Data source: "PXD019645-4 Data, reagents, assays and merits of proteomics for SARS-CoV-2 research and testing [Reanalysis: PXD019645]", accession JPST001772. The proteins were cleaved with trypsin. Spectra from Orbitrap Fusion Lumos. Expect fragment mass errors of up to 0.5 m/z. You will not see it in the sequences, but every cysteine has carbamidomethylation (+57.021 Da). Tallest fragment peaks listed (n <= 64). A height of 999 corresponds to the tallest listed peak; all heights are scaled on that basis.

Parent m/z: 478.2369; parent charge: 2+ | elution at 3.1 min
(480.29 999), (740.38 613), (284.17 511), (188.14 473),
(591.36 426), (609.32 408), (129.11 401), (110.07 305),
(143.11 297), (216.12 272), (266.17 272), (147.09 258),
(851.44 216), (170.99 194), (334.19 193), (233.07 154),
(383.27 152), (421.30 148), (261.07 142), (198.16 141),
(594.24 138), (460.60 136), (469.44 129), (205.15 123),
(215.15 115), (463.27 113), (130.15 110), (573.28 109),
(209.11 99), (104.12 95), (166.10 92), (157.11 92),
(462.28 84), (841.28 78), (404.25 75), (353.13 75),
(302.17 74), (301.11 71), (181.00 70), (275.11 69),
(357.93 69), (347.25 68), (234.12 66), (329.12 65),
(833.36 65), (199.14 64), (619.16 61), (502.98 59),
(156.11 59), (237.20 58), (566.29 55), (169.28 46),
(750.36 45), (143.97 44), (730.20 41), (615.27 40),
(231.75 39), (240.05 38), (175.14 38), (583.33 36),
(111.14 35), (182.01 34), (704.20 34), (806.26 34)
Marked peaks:
- 147.09: y(1) +K
- 284.17: y(2) +H
- 383.27: y(3) +V
- 480.29: y(4) +P
- 609.32: y(5) +E
- 740.38: y(6) +M
- 421.30: y(7)²⁺ +T
- 216.12: b(2) +NT
- 347.25: b(3) +M
- 573.28: b(5) +EP
- 129.11: y(1)-H2O
- 266.17: y(2)-H2O
- 462.28: y(4)-H2O
- 463.27: y(4)-NH3
- 198.16: b(2)-H2O
- 329.12: b(3)-H2O
- 188.14: a(2)
- 469.44: parent-H2O²⁺
- 104.12: imm. M
- 110.07: imm. H
Best match: NTMEPVHK - 99%
Formula: C40H66N12O13S
Monoisotopic mass: 954.4593 Da
Error: -0.1 ppm
Intensity explained: 58%
Backbone bonds with an ion: 7 of 7
Precursor neutral mass: 954.459 Da
Residues whose order the peaks leave open: none